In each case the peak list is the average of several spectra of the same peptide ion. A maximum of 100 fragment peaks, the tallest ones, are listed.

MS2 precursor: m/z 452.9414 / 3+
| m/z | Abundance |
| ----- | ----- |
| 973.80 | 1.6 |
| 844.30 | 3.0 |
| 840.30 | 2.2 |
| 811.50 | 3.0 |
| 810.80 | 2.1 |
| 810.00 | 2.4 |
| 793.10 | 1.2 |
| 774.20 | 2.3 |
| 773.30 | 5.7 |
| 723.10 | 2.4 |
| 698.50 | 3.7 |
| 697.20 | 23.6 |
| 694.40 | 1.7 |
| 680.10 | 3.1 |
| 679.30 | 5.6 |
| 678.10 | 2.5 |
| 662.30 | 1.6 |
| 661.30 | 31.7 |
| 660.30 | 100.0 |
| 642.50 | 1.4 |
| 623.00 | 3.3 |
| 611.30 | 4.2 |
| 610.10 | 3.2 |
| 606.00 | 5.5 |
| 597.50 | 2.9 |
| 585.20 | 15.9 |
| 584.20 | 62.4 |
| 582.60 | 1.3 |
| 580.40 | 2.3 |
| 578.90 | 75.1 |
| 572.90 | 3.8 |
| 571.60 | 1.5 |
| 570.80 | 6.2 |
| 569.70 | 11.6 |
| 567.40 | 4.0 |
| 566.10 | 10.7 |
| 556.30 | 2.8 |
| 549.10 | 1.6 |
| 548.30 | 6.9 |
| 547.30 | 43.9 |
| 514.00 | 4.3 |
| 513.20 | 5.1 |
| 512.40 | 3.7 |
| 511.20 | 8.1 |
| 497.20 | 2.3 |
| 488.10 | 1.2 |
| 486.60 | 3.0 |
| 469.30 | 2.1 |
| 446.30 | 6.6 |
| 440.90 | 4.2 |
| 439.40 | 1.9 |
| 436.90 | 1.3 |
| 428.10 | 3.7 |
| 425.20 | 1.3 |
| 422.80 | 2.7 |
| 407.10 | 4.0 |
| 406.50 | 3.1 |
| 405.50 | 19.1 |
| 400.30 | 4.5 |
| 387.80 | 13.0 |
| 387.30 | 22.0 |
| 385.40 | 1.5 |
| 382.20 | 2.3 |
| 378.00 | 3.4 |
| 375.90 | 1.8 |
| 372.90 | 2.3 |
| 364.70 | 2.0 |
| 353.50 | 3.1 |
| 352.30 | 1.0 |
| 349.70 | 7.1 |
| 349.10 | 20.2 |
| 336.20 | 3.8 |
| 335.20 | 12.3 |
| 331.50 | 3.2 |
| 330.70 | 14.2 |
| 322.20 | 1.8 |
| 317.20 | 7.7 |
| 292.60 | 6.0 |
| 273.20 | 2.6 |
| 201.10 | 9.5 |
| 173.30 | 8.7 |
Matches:
1) TVLAQAIITEGLK: 0.99
Protein's organism: Escherichia coli
Residues the ladder does not order: T1-V2, L3-Q5, G11-K13
Fragment matches: 201.10: b2 | 317.20: y3 | 330.70: y6²⁺ | 349.10: b7²⁺ | 387.30: y7²⁺ | 405.50: b8²⁺ | 422.80: y8²⁺ | 446.30: y4 | 547.30: y5 | 548.30: y5 iso1 | 569.70: y11-H2O²⁺ | 578.90: y11²⁺ | 584.20: b6 | 585.20: b6 iso1 | 660.30: y6 | 661.30: y6 iso1 | 697.20: b7 | 773.30: y7 | 774.20: y7 iso1

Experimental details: The sample originates from Escherichia coli. The spectra were recorded with CID fragmentation. MS2 resolution: low (0.5 m/z tolerance).